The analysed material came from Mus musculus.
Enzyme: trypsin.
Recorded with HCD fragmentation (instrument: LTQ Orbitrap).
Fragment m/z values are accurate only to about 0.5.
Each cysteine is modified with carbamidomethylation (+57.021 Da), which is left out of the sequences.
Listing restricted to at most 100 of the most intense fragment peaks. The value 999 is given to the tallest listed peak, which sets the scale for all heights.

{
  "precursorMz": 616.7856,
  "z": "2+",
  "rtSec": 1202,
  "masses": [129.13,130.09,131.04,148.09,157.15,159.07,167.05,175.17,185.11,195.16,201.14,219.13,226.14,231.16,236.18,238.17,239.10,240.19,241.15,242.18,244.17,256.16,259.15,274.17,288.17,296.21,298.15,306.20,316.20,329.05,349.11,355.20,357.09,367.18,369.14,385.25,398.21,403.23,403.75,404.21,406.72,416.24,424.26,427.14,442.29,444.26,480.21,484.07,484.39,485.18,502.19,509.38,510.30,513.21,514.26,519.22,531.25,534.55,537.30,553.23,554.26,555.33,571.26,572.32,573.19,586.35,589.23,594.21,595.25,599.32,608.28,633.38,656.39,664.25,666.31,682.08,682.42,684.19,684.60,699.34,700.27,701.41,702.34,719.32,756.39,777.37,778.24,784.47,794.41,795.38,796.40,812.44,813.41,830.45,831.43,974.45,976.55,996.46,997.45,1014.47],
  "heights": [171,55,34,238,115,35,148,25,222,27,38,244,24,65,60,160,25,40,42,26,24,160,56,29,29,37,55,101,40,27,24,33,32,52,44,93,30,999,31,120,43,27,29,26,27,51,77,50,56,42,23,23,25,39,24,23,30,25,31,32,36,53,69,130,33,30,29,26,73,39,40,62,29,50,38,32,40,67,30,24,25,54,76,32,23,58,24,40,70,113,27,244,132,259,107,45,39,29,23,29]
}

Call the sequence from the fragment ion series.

Given a precursor m/z of 616.7856 and a charge of 2+, the neutral mass equals 1231.557 Da.

Stepping through the y ions from the C-terminus, beginning from water plus a proton (19.018):
y1 148.09: +129.07 = E
y2 219.13: +71.04 = A
y3 306.20: +87.07 = S
y4 403.23: +97.03 = P
y5 531.25: +128.02 = K/Q
y ion 974.45: +443.20 = a stretch of undetermined residues
Last y ion to whole peptide (MH+): 258.11 = perhaps E + E

b ladder, read from the N-terminal end, beginning with a proton (1.007):
b2 259.15: +258.14 = perhaps E + E
b4 502.19: +243.04 = possibly D + K/Q, or E + N, or G + W, or R + S
b5 589.23: +87.04 = S
b6 702.34: +113.11 = L/I
b7 830.45: +128.11 = K/Q
b9 1014.47: +184.02 = possibly A + L/I, or P + S
Beyond the last b ion, up to the whole peptide (MH+, less water): 200.08 = possibly A + E, or L/I + S, or T + V

That gives [gap 258.14][gap 243.04]SL(K/Q)PSAE; these steps do not settle the rest. Any L could be I.

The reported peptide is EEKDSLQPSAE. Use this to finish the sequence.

EE accounts for the 258.14 gap (calc. 258.085).
KD accounts for the 243.04 gap (calc. 243.122).
Total: 1231.557 Da calculated, 1231.557 Da from the precursor.

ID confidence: 99%
Identified fragments:
148.09	y1
201.14	y2-H2O
219.13	y2
231.16	a2
241.15	b2-H2O
259.15	b2
288.17	y3-H2O
306.20	y3
369.14	b3-H2O
385.25	y4-H2O
403.23	y4
502.19	b4
531.25	y5
571.26	b5-H2O
572.32	b5-NH3
573.19	b5-NH3 isotope
589.23	b5
702.34	b6
812.44	b7-H2O
830.45	b7
831.43	b7 isotope
974.45	y9
996.46	b9-H2O
1014.47	b9